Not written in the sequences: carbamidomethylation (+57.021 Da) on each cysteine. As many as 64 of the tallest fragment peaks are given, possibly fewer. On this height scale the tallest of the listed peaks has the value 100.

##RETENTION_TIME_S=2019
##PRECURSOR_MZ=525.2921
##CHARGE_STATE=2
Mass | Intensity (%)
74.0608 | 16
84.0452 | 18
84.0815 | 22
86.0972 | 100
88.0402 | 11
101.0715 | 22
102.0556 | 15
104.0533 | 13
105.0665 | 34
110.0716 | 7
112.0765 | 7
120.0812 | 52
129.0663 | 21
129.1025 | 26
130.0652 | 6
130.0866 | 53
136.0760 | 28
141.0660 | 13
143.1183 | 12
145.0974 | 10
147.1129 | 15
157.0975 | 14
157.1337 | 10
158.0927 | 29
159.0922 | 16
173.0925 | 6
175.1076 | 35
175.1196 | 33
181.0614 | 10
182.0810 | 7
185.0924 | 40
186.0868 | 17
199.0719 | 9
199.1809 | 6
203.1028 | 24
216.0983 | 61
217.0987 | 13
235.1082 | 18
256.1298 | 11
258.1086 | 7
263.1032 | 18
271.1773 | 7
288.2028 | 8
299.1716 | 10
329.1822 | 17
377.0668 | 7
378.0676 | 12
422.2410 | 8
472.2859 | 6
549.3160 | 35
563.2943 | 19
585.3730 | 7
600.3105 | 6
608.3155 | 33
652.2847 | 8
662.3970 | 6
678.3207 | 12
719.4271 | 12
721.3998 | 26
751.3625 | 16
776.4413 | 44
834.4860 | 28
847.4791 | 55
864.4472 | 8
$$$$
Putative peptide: TTAGGIGFAVR
Confidence in the match: 99%
Modifications: none; Cleavages seen: 6 of 10; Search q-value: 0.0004; Measured neutral mass: 1048.570 Da; Residues whose order the peaks leave open: G7-V10
Interpreted peaks: y1 at 175.1196 | y5 at 549.3160 | y6 at 662.3970 | y7 at 719.4271 | y8 at 776.4413 | y9 at 847.4791 | b2 at 203.1028 | y1-NH3 at 158.0927 | b2-H2O at 185.0924 | b3-H2O at 256.1298 | a1 at 74.0608 | a2 at 175.1076 | AGG internal at 186.0868 | AGGI internal at 299.1716 | immonium L/I at 86.0972 | immonium F at 120.0812

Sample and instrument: The proteins underwent trypsin digestion. Fragmentation used: HCD.